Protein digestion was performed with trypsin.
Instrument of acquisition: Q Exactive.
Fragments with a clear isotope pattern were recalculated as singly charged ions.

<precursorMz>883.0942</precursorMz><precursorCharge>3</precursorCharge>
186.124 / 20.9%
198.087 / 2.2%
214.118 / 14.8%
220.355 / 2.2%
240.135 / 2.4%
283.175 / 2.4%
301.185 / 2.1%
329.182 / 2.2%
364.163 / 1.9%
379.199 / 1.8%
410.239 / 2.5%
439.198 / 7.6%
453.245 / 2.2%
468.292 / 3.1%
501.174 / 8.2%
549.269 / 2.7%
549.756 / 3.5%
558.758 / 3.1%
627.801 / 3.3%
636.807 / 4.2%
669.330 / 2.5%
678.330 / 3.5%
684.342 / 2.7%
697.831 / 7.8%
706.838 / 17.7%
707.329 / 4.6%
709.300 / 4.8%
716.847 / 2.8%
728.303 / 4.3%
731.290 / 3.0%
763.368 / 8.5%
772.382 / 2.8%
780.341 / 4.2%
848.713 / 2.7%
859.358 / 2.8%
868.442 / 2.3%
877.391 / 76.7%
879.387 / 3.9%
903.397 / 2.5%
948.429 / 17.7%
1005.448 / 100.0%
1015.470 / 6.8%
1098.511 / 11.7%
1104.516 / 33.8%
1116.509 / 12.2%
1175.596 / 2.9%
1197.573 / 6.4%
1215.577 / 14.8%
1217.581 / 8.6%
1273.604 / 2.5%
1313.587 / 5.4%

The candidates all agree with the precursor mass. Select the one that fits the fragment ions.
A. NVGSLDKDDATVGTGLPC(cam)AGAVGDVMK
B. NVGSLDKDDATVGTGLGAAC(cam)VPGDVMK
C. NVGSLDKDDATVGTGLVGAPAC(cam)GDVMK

Chosen: C (NVGSLDKDDATVGTGLVGAPAC(cam)GDVMK). Matching b and y ions: 11 for A, 11 for B and 16 for C.

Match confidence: very high
Marked peaks:
mz,ion
186.124,a2
214.118,b2
240.135,int. APA
329.182,int. ATVG
439.198,y8(2+)
453.245,b5-H2O
501.174,int. PAC(cam)GD
549.269,y5
549.756,b11-H2O(2+)
558.758,b11(2+)
627.801,b13-H2O(2+)
636.807,b13(2+)
678.330,b14-H2O(2+)
706.838,b15-H2O(2+)
707.329,b15-NH3(2+)
709.300,y6
716.847,y15(2+)
772.382,b16(2+)
780.341,y7
877.391,y8
948.429,y9
1005.448,y10
1015.470,b10
1098.511,b11-H2O
1104.516,y11
1116.509,b11
1197.573,b12-H2O
1215.577,b12